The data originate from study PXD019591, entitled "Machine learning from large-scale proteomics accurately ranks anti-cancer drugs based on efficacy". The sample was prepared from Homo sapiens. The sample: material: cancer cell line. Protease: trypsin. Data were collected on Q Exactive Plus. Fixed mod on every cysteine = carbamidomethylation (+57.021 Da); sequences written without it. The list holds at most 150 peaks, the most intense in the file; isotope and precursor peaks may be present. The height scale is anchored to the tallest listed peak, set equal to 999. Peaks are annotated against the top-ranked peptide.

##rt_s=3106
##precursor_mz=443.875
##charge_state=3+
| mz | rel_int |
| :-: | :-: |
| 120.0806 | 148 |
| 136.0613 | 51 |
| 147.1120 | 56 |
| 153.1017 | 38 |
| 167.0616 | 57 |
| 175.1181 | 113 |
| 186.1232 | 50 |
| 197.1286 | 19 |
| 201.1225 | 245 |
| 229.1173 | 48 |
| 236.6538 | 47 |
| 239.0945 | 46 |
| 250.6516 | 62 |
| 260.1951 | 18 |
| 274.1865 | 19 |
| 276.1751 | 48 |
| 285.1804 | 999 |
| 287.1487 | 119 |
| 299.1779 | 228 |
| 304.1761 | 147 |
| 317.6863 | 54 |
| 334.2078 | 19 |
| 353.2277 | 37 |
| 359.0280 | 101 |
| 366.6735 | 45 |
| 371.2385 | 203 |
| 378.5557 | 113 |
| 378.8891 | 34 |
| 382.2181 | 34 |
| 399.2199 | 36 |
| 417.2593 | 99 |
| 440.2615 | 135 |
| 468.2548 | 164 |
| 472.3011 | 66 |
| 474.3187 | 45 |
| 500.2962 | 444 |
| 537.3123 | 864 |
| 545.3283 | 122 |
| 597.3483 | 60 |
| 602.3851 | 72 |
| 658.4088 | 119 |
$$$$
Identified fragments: immonium F at 120.0806, y1 at 175.1181, y3²⁺ at 186.1232, int(PV) at 197.1286, b4-H3PO4²⁺ at 250.6516, y2 at 274.1865, b2-NH3 at 287.1487, b5-H3PO4²⁺ at 299.1779, b2 at 304.1761, y6-H3PO4²⁺ at 317.6863, y3-H2O at 353.2277, y6²⁺ at 366.6735, y3 at 371.2385, b3 at 417.2593, y4-H3PO4 at 440.2615, b4-H3PO4 at 500.2962, y5-H3PO4 at 537.3123, b5-H3PO4 at 597.3483
Sequences that fit:
1) FRLT(+79.97)PPS(+79.97)PVR (prob. 0.99)
Mods: phosphorylation on T4 and phosphorylation on S7
Formula: C54H90N16O19P2
Matched intensity: 52%
Bond coverage: 6 of 9
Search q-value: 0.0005
Source protein: Protein phosphatase 1 regulatory subunit 35 (PPP1R35, Q8TAP8)
Location: 81-90
Protein's organism: Homo sapiens
Precursor neutral mass: 1328.603 Da
Residues whose order the peaks leave open: F1-R2, P5-S7